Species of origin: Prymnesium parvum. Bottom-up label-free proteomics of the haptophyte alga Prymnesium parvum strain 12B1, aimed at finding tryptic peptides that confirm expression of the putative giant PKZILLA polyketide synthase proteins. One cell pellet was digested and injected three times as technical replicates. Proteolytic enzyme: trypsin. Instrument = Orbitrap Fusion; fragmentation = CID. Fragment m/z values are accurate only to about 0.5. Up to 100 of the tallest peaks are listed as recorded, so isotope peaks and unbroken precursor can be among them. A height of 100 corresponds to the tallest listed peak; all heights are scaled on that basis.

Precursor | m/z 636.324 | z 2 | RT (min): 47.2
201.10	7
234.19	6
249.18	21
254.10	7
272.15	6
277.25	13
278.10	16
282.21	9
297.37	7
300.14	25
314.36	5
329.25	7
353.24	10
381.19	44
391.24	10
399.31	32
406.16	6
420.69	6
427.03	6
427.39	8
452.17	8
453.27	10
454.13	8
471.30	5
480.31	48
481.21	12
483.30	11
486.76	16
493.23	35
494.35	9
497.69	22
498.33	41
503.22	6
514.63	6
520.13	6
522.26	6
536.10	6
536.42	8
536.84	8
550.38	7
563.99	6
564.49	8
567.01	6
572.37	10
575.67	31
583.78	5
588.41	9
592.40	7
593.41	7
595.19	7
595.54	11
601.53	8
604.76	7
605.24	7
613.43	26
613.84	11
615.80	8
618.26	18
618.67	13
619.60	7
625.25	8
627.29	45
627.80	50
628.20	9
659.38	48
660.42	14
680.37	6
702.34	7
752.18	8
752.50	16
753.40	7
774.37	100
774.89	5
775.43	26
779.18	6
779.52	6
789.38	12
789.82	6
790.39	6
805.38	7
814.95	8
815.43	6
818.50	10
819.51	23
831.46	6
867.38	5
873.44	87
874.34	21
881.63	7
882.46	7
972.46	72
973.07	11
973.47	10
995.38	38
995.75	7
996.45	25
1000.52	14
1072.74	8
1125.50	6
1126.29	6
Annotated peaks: y2 (234.19), y7 (659.38), y8 (774.37), y9 (873.44), y10 (972.46), y10++ (486.76), y11++ (536.42), b2 (201.10), b3 (300.14), b4 (399.31), b5 (498.33), b6 (613.43), b3-H2O (282.21), b4-H2O (381.19), b5-H2O (480.31), a3 (272.15), parent-H2O++ (627.80), b5-H2O M+1 (481.21), y7 M+1 (660.42), y9 M+1 (874.34)
Candidates, best first:
1. EAVVVDPGGDVSK	0.99
Modified residues: none
Formula: C54H90N14O21
Monoisotopic mass: 1270.6405 Da
Backbone bonds with an ion: 6 of 12
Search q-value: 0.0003
Protein: Metallo-beta-lactamase domain-containing protein (AB1Y20_001087, A0AB34K9X2)
Residues: 27-39